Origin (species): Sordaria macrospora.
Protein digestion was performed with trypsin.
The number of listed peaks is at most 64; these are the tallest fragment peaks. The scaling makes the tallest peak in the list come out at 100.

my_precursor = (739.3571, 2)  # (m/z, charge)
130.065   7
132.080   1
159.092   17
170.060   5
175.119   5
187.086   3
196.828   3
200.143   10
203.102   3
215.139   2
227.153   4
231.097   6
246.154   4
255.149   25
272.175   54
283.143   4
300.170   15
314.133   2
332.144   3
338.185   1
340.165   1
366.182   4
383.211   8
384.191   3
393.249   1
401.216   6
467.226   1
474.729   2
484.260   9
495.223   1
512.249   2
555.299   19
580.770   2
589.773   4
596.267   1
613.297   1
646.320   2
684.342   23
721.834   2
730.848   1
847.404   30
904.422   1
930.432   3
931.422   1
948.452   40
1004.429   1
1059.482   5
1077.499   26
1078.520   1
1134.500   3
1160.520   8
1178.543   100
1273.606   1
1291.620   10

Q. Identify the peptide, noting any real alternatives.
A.
1. WLTETYEATHAR (99%)

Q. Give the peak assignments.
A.
- 159.092: immonium W
- 175.119: y(1)
- 203.102: TE-28 internal
- 215.139: LT internal
- 231.097: TE internal
- 246.154: y(2)
- 272.175: a(2)
- 300.170: b(2)
- 314.133: TET-18 internal
- 332.144: TET internal
- 366.182: y(3)-17
- 383.211: y(3)
- 401.216: b(3)
- 474.729: y(8)(2+)
- 484.260: y(4)
- 512.249: b(4)-18
- 555.299: y(5)
- 580.770: y(10)-18(2+)
- 589.773: y(10)(2+)
- 613.297: b(5)-18
- 646.320: y(11)(2+)
- 684.342: y(6)
- 730.848: p-17(2+)
- 847.404: y(7)
- 930.432: y(8)-18
- 931.422: y(8)-17
- 948.452: y(8)
- 1059.482: y(9)-18
- 1077.499: y(9)
- 1160.520: y(10)-18
- 1178.543: y(10)
- 1273.606: y(11)-18
- 1291.620: y(11)

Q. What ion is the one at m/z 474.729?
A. Ion: y(8)(2+). m/z: 474.729. Corresponds to the last 8 residues (TYEATHAR), charge 2+.

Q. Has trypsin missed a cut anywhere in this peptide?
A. No, none.